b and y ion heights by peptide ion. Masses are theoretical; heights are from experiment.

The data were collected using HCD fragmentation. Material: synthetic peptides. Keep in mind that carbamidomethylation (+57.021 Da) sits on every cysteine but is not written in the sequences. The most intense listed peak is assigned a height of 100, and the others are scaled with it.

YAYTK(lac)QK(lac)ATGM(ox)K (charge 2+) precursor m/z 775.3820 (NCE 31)
147.113=89(y1) 235.108=100(b2) 294.148=13(y2) 351.170=38(y3) 398.171=9(b3)
414.200=10(b6++) 426.218=8(y7++) 452.217=34(y4) 499.219=20(b4) 523.254=44(y5)
526.276=19(y8++) 576.800=52(y9++) 658.332=18(y10++) 723.371=38(y6) 851.429=53(y7)
1051.545=39(y8) 1098.547=7(b8) 1152.593=29(y9) 1315.656=2(y10)

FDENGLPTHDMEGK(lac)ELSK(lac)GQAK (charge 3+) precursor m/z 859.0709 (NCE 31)
147.113=55(y1) 218.150=20(y2) 263.103=100(b2) 302.177=13(y5++) 345.693=3(y6++)
346.208=10(y3) 392.145=13(b3) 402.235=23(y7++) 403.230=54(y4) 563.210=9(b5)
563.744=3(b10++) 603.346=39(y5) 676.294=6(b6) 690.378=92(y6) 803.462=48(y7)
851.409=44(y14++) 886.875=4(b15++) 901.933=4(y15++) 932.505=34(y8) 950.459=38(y16++)
1007.002=23(y17++) 1035.512=18(y18++) 1092.534=13(y19++) 1115.502=7(b19++) 1132.621=7(y9)
1157.055=8(y20++) 1189.642=24(y10) 1214.568=5(y21++) 1318.685=10(y11) 1443.584=3(b13)
1564.752=4(y13) 1899.912=3(y16)

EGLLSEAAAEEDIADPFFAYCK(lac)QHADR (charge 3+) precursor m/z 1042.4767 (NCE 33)
175.119=100(y1) 187.071=72(b2) 300.155=63(b3) 626.300=29(y5) 806.373=48(y12++)
1178.021=44(y19++) 1249.058=50(y21++) 1611.738=75(y12)

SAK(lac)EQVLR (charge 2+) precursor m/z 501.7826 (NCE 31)
159.076=45(b2) 175.119=83(y1) 288.203=37(y2) 359.193=26(b3) 387.271=16(y3)
422.748=39(y6++) 458.267=30(y7++) 488.235=3(b4) 515.330=40(y4) 616.294=6(b5)
644.373=100(y5) 715.362=3(b6) 844.489=61(y6) 915.526=2(y7)

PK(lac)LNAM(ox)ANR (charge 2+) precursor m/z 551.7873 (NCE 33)
175.119=86(y1) 289.162=38(y2) 298.176=76(b2) 346.661=12(y6++) 360.199=10(y3)
411.260=18(b3) 507.234=24(y4) 578.271=35(y5) 692.314=47(y6) 805.398=100(y7)
1005.515=27(y8)

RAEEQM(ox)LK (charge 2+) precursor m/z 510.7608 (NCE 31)
147.113=100(y1) 228.146=6(b2) 260.197=35(y2) 307.648=19(b5++) 357.188=13(b3)
381.166=32(b6++) 407.232=3(y3) 432.710=1(y7++) 486.231=31(b4) 535.291=5(y4)
614.289=55(b5) 664.333=4(y5) 761.325=48(b6) 793.376=6(y6) 864.413=5(y7)
874.409=20(b7)

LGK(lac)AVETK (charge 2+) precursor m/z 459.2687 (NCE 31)
147.113=17(y1) 171.113=29(b2) 248.160=50(y2) 371.229=40(b3) 374.216=19(y6++)
377.203=22(y3) 402.727=6(y7++) 476.271=19(y4) 541.334=4(b5) 547.309=64(y5)
670.377=2(b6) 747.425=28(y6) 771.425=1(b7) 804.446=100(y7)

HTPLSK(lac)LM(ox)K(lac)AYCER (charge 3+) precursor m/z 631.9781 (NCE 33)
175.119=40(y1) 239.114=100(b2) 304.162=15(y2) 336.167=1(b3) 368.703=9(b6++)
425.245=7(b7++) 449.251=33(b4) 498.763=3(b8++) 736.399=49(b6) 779.884=3(y11++)
849.483=35(b7) 996.518=32(b8) 1196.634=3(b9) 1267.672=3(b10)

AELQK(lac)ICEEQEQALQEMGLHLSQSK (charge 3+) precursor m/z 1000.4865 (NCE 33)
147.113=10(y1) 181.605=15(y3++) 201.087=30(b2) 225.121=4(y4++) 234.145=9(y2)
314.171=14(b3) 362.203=5(y3) 442.230=10(b4) 449.235=18(y4) 562.320=7(y5)
642.346=13(b5) 699.378=14(y6) 755.430=5(b6) 812.462=4(y7) 869.484=18(y8)
1000.524=100(y9) 1129.567=15(y10) 1257.626=13(y11) 1370.710=15(y12) 1441.747=11(y13)

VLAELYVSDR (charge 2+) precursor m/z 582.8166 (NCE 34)
175.119=100(y1) 213.160=16(b2) 284.197=6(b3) 377.178=4(y3) 476.246=11(y4)
639.310=16(y5) 752.394=14(y6) 881.436=13(y7) 952.473=38(y8) 1065.557=7(y9)

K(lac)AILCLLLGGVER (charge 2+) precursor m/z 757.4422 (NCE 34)
175.119=18(y1) 272.160=84(b2) 304.162=5(y2) 385.245=100(b3) 403.230=1(y3)
460.251=10(y4) 498.329=11(b4) 517.273=50(y5) 630.357=45(y6) 743.441=47(y7)
856.525=39(y8)